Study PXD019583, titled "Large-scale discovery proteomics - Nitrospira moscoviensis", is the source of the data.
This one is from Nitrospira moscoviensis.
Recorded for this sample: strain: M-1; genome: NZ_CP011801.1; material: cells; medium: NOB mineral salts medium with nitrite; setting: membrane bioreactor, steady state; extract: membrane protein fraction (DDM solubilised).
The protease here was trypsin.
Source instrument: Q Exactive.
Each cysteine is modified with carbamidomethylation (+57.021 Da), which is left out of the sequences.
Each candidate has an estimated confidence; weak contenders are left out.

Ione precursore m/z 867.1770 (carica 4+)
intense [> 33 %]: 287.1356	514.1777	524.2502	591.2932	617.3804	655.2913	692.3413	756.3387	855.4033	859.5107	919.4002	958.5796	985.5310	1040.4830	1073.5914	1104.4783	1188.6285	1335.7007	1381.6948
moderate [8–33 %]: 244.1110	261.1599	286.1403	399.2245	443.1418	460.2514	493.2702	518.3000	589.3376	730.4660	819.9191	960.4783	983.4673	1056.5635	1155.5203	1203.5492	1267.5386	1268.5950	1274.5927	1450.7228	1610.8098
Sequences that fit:
1. TQGWETSFRYQIIKELFAYGQYTMTM[+15.9949]TR	0.90
Chemical formula: C157H233N39O46S2
Calculated monoisotopic mass: 3464.6533 Da
Precursor error: +7.4 ppm
Explained intensity: 48%
Bonds covered: 8 of 27
Source protein: Putative Vitamin B12 transporter BtuB (NITMOv2_1830, A0A0K2GBC1)
Organism: Nitrospira moscoviensis
Order taken from the database: T1-G3, W4-I13, K14-A18, G20-Q21, T25-R28
Matched peaks: 287.1356 b3, 460.2514 y4-CH4SO, 518.3000 internal-YQII, 524.2502 y4, 591.2932 y5-CH4SO, 655.2913 y5, 692.3413 y6-CH4SO, 756.3387 y6, 855.4033 y7-CH4SO, 919.4002 y7, 983.4673 y8-CH4SO, 1040.4830 y9-CH4SO, 1104.4783 y9, 1203.5492 y10-CH4SO, 1267.5386 y10, 1274.5927 y11-CH4SO, 1610.8098 b13
Further peaks fit a co-eluting peptide: IGLDFNDVEIPVFVR, 2+, precursor 866.97. Ions: 399.2245 b4, 617.3804 y5, 730.4660 y6, 958.5796 y8